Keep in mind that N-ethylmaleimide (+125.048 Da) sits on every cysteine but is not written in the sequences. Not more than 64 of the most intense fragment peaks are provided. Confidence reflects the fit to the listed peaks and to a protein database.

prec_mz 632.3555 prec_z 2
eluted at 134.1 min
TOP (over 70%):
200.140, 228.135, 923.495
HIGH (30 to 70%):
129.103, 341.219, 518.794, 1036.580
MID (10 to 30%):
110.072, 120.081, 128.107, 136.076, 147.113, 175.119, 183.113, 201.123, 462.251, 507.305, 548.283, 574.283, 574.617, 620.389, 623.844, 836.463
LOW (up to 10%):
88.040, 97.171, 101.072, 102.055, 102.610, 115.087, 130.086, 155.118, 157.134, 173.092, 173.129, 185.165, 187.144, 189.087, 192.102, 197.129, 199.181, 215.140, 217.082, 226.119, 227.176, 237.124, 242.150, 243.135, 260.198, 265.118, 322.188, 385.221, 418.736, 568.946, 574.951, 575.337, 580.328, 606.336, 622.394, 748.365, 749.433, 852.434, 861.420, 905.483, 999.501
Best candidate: NLISSEIGKFR [near certain]
Modified residues: none | Calculated monoisotopic mass: 1262.6983 Da | Bonds covered: 9 of 10 | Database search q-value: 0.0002
What each peak is: 102.055 immonium E; 120.081 immonium F; 173.129 internal-IS-CO; 175.119 y1; 183.113 internal-IS-H2O; 189.087 internal-SE-CO; 199.181 internal-LI-CO; 200.140 a2; 201.123 internal-IS; 215.140 internal-EI-CO; 217.082 internal-SE; 227.176 internal-LI; 228.135 b2; 243.135 internal-EI; 322.188 y2; 341.219 b3; 418.736 y7++; 462.251 y8++; 507.305 y4; 518.794 y9++; 575.337 y10++; 620.389 y5; 623.844 precursor-NH3++; 749.433 y6; 836.463 y7; 905.483 y8-H2O; 923.495 y8; 1036.580 y9

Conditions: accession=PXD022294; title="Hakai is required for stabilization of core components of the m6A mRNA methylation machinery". The sample is from Drosophila melanogaster. The sample: strain: S2R+; material: cells; genotype: control knockdown (lacZ dsRNA). The proteins underwent trypsin digestion. The mass spectrometer used was Q Exactive Plus, with HCD as the fragmentation method.